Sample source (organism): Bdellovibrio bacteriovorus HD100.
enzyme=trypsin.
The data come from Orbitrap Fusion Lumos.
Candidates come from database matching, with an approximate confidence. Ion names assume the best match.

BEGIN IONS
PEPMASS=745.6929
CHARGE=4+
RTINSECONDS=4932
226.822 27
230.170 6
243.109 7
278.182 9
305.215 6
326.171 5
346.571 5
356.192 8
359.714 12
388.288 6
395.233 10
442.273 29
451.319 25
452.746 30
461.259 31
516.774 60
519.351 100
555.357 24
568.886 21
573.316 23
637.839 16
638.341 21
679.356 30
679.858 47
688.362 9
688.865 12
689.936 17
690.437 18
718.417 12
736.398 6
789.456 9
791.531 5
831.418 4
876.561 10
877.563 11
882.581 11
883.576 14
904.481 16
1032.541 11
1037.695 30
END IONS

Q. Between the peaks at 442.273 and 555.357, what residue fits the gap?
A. With a residue mass of 113.084, leucine or isoleucine (L/I) matches the gap of 113.084.

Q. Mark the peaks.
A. 243.11 [internal NQ]; 278.18 [b2++]; 305.22 [whole tag]; 346.57 [y4+++]; 356.19 [internal LNQ]; 359.71 [b3++]; 395.23 [b4++]; 442.27 [b1]; 451.32 [y1]; 452.75 [b5++]; 516.77 [b6++]; 519.35 [y4++]; 555.36 [b2]; 568.89 [y5++]; 573.32 [b7++]; 637.84 [b8++]; 638.34 [b8++ isotope]; 679.36 [b9-H2O++]; 679.86 [b9-H2O++ isotope]; 688.36 [b9++]; 688.87 [b9++ isotope]; 689.94 [y7++]; 690.44 [y7++ isotope]; 718.42 [b3]; 789.46 [b4]; 904.48 [b5]; 1032.54 [b6]; 1037.70 [y4]

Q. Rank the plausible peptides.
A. [+304.2071]-HIYADQIETLLNQVPGK[+304.2071]K[+304.2071] 99%

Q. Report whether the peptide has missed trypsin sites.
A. 1: after K17.

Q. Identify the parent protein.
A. Alpha/beta hydrolase (Bd0393, Q6MQR7), residues 82 to 99.